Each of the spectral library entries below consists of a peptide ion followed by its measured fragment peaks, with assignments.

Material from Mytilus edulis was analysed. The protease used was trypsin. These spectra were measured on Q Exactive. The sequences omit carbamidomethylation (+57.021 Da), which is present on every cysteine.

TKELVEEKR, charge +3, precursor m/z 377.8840
84.045/2751 [immonium E-H2O]
84.081/6274 [immonium K-NH3]
86.097/6504 [immonium L/I]
102.055/2113 [immonium E]
105.066/1183
110.072/1168
129.102/10000
130.087/603
147.113/600
175.119/3210 [y1]
185.165/729
197.128/1272
207.627/1917 [y3-H2O^2]
215.139/2751 [EL-CO internal]
216.098/721
230.150/616 [b2]
234.145/569
240.134/966
243.134/1010 [EL internal]
272.149/1351 [y4-H2O^2]
303.214/3086 [y2]
330.687/1051 [y5^2]
338.525/570
341.183/506 [b3-H2O]
359.192/693 [b3]
387.229/555 [y6^2]
399.226/657
414.246/1353 [y3-H2O]
432.256/2710 [y3]
442.745/1600 [y7-H2O^2]
451.753/486 [y7^2]
472.276/862 [b4]
543.286/1246 [y4-H2O]
544.281/544
561.299/5933 [y4]
660.367/3486 [y5]
662.346/515
773.453/1156 [y6]
801.428/729
902.496/766 [y7]
Assignment confidence: 99%

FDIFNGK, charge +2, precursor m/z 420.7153
69.070/126
70.065/101
84.081/528 [immonium K-NH3]
86.097/1902 [immonium L/I]
103.054/235
120.081/10000 [immonium F]
129.102/483 [y1-H2O]
130.065/115
130.086/244 [y1-NH3]
136.075/332
147.113/362 [y1]
159.091/184
170.059/193
186.123/152 [y2-H2O]
191.117/271
201.123/441 [DI-CO internal]
204.134/1014 [y2]
217.097/1039
229.117/274 [DI internal]
233.165/207 [IF-CO internal]
235.107/966 [a2]
251.102/111
256.128/109
261.160/210 [IF internal]
262.118/233 [FN internal]
263.102/659 [b2]
283.139/359
301.151/595 [y3-NH3]
318.177/1290 [y3]
319.139/153 [FNG internal]
376.184/147 [b3]
430.209/218
448.218/512 [y4-NH3]
465.245/1259 [y4]
578.328/822 [y5]
675.345/102 [y6-H2O]
676.332/159 [y6-NH3]
693.354/722 [y6]
Assignment confidence: 99%

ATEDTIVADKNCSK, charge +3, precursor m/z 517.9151
110.060/1135
129.102/3833 [y1-H2O]
130.086/1227 [y1-NH3]
145.097/3738 [a2]
147.112/1696 [y1]
155.081/1138 [b2-H2O]
173.092/2104 [b2]
187.143/1732
203.101/1449 [TE-CO internal]
217.082/1562 [DT internal]
227.065/1265 [ED-H2O internal]
231.096/988 [TE internal]
234.144/949 [y2]
244.165/1371
245.076/1919 [ED internal]
253.092/3145
310.101/1247
312.155/1466
328.113/3684 [TED-H2O internal]
346.123/3457 [TED internal]
352.160/930
394.173/1560 [y3]
395.190/1382
411.688/971 [y7^2]
413.204/1203
423.189/927
441.197/1383
461.225/3057 [y8^2]
508.217/3406 [y4]
568.289/956 [y10^2]
625.801/1401 [y11^2]
636.310/4407 [y5]
684.339/1217
690.326/1274 [y12^2]
751.337/4146 [y6]
783.404/1200
805.351/1021 [y7-NH3]
822.374/10000 [y7]
921.443/9614 [y8]
1034.528/1620 [y9]
Assignment confidence: 99%

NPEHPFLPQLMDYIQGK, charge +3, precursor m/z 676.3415
169.133/1719
175.118/1329
187.143/9688
201.122/1758
204.133/1821 [y2]
212.102/1370 [b2]
215.138/3345
226.118/5562 [PQ internal]
229.117/2084
314.179/2302 [y3-H2O]
315.164/2852 [y3-NH3]
332.191/2976 [y3]
339.202/1537 [LPQ internal]
347.667/1504
364.171/1338
410.136/2864 [MDY internal]
445.278/2275 [y4]
450.207/1415 [a4]
478.204/3757 [b4]
517.307/4031
608.341/3013 [y5]
614.280/1564
721.366/1636 [PEHPFL internal]
722.323/3892 [b6]
723.359/5684 [y6]
784.387/1837
807.410/2786 [a7]
818.390/1603 [b7-NH3]
835.408/10000 [b7]
839.431/1453
854.405/5757 [y7]
967.491/4202 [y8]
980.507/7305
1009.543/1343
1060.504/2854 [b9]
1066.548/1580
1078.518/1342 [y9-NH3]
1079.552/1663
1265.676/1830
1402.720/1609
Assignment confidence: 99%